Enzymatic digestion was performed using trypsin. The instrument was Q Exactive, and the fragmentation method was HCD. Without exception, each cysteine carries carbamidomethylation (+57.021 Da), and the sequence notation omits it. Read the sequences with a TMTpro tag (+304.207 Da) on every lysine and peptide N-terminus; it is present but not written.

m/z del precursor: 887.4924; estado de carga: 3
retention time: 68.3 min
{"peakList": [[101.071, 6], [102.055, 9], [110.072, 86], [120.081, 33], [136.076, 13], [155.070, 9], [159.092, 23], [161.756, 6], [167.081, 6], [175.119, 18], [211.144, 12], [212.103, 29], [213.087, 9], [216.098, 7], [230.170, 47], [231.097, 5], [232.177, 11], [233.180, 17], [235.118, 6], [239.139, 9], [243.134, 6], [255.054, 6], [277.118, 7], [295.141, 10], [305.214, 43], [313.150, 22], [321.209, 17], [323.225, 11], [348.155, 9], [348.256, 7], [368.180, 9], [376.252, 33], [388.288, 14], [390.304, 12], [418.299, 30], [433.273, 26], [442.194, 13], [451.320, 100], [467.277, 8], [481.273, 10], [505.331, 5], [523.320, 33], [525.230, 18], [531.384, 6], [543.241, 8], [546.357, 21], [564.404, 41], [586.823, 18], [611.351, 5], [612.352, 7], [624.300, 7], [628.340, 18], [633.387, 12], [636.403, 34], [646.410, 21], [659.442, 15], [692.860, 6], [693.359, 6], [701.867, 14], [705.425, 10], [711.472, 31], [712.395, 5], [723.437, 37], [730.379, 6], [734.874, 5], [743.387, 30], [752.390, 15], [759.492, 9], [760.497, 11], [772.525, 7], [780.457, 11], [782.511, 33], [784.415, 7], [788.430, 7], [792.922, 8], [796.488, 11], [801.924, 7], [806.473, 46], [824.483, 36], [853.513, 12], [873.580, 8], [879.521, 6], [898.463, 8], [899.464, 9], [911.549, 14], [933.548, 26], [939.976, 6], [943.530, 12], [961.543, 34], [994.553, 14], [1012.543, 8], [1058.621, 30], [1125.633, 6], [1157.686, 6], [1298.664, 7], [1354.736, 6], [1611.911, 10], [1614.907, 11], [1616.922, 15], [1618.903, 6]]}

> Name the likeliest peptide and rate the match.
AFLSTHPNTETVFEAFLK, 99%

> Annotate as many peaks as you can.
y1+ 451.320, immonium H 110.072, b5-H2O+ 806.473, cleaved tag 305.214, y2+ 564.404, b4+ 723.437, b5+ 824.483, b6+ 961.543, b3+ 636.403, b2+ 523.320, b1+ 376.252, immonium F 120.081, y4+ 782.511, y3+ 711.472, y6+ 1058.621, b11-H2O++ 743.387, internal PN 212.103, a6+ 933.548, internal PNT 313.150, b9-H2O++ 628.340, b8++ 586.823, b11++ 752.390, y5+ 911.549, b10++ 701.867, internal PNTE 442.194, b6-H2O+ 943.530, a5+ 796.488, internal PNT-H2O 295.141, b4-H2O+ 705.425, b6++ 481.273, immonium E 102.055, internal TE-H2O 213.087, internal FEA 348.155, internal PNTET 543.241, b12-H2O++ 792.922, internal NT 216.098, internal FE 277.118, b12++ 801.924, a1+ 348.256, b10-NH3++ 693.359, b10-H2O++ 692.860, b14++ 939.976, internal HP 235.118, y7+ 1157.686, internal TE 231.097

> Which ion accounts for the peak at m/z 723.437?
m/z 723.437 is labelled b4+, which refers to the first 4 residues (AFLS), charge 1+.

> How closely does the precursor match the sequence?
The m/z should be 887.4908 in theory, so the error is +1.8 ppm.

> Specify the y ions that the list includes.
y1, y2, y3, y4, y5, y6 and y7.